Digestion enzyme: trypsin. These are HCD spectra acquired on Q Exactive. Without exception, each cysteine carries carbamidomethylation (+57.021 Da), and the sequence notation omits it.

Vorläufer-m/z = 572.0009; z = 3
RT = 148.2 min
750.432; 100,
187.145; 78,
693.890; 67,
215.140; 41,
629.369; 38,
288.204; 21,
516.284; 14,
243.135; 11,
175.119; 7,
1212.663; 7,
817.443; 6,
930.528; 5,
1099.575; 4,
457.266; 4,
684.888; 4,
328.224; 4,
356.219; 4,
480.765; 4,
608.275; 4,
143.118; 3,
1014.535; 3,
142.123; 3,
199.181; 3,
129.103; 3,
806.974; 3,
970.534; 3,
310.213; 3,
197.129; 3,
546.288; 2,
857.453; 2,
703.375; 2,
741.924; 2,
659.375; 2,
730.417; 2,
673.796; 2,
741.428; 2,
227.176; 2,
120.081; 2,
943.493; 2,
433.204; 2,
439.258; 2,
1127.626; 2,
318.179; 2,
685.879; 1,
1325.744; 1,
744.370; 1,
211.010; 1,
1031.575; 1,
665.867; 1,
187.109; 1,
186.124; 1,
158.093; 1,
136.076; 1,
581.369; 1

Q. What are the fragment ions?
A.
158.09: y_1-NH3
175.12: y_1
187.15: a_2
197.13: b_2-H2O
199.18: internal-LI-CO
215.14: b_2
227.18: internal-LI
243.14: internal-IE
288.20: y_2
310.21: b_3-H2O
328.22: b_3
356.22: internal-LIE
439.26: b_4-H2O
457.27: b_4
480.77: y_8^2
516.28: y_9^2
629.37: y_11^2
684.89: y_12-H2O^2
693.89: y_12^2
703.38: y_6
741.43: y_13-H2O^2
741.92: y_13-NH3^2
750.43: y_13^2
806.97: y_14^2
943.49: y_8-NH3
1014.54: y_9-NH3
1127.63: y_10-NH3

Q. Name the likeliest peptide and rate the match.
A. {"TLIEILATRTNAEIR": 0.99}

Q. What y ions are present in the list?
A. y1, y2, y6, y8, y9, y11, y12, y13 and y14.